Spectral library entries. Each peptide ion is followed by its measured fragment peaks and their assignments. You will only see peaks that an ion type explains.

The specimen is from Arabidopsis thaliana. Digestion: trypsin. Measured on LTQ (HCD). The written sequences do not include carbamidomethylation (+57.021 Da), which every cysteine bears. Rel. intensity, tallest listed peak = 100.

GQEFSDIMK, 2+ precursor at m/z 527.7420
120.081 100 imm. F
129.102 42 y1-H2O+
130.086 29 y1-NH3+
147.112 60 y1+
158.092 11 a2+
169.060 82 b2-NH3+
186.087 96 b2+
278.152 45 y2+
298.102 15 b3-NH3+
315.130 13 b3+
316.151 12 internal SDI
350.133 15 internal FSD
391.237 19 y3+
479.172 12 internal EFSD
506.263 13 y4+
593.295 39 y5+
740.363 40 y6+
851.393 12 y7-H2O+
869.406 48 y7+
Confidence: good

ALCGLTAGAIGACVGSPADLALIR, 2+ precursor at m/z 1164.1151
133.043 18 imm. C(cam)
175.119 38 y1+
288.203 15 y2+
331.143 25 internal LCG
345.159 12 b3+
401.287 16 y3+
402.180 32 b4+
432.191 9 internal CGLT
472.323 15 y4+
487.271 24 a5+
515.266 20 b5+
585.409 47 y5+
598.299 14 b6-H2O+
616.312 15 b6+
669.338 22 b7-H2O+
687.350 12 b7+
726.359 16 b8-H2O+
744.370 17 b8+
797.398 26 b9-H2O+
815.407 32 b9+
868.525 41 y8+
910.483 9 b10-H2O+
928.493 10 b10+
955.559 15 y9+
1012.578 54 y10+
1111.647 19 y11+
1271.679 31 y12+
1342.713 20 y13+
1399.735 100 y14+
1512.822 35 y15+
1583.858 12 y16+
1640.878 37 y17+
1711.916 16 y18+
1812.976 14 y19+
Confidence: firm

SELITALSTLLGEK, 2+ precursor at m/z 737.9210
129.102 8 y1-H2O+
143.118 16 internal LG-CO
147.113 12 y1+
171.113 18 internal LG
189.086 18 a2+
199.180 16 internal LI-CO
215.139 12 internal IT
217.081 100 b2+
227.176 8 internal LI
330.165 83 b3+
333.178 18 y3+
415.254 9 a4+
425.238 9 b4-H2O+
443.249 8 b4+
446.260 15 y4+
597.320 8 b6-H2O+
660.391 8 y6+
747.422 24 y7+
860.506 24 y8+
931.544 22 y9+
1032.592 57 y10+
1145.676 14 y11+
Confidence: firm